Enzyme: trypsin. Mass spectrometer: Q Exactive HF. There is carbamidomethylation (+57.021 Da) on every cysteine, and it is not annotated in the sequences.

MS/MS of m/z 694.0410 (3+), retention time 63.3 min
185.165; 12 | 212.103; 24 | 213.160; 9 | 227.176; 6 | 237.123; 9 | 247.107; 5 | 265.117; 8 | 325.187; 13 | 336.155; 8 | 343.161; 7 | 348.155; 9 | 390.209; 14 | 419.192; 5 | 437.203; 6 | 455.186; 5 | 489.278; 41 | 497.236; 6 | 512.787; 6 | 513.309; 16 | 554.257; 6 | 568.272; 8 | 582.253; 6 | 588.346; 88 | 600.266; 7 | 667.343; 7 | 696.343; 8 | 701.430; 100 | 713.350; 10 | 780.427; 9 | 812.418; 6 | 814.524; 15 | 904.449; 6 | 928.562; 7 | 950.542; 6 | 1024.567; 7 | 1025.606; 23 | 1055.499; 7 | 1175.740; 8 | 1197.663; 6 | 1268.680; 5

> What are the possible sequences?
1. YTTYAIVAGDPNIIVVNTR (very strong)

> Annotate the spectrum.
185.17 [int. IV-CO], 212.10 [int. PN], 213.16 [int. IV], 227.18 [int. II], 237.12 [a2], 247.11 [b2-H2O], 265.12 [b2], 325.19 [int. PNI], 336.16 [int. TYA], 343.16 [int. VAGD], 348.16 [b3-H2O], 390.21 [y3], 437.20 [int. TTYA], 489.28 [y4], 513.31 [y9++], 582.25 [b5-H2O], 588.35 [y5], 600.27 [b5], 701.43 [y6], 713.35 [b6], 812.42 [b7], 928.56 [y8], 1025.61 [y9], 1055.50 [b10], 1197.66 [y11]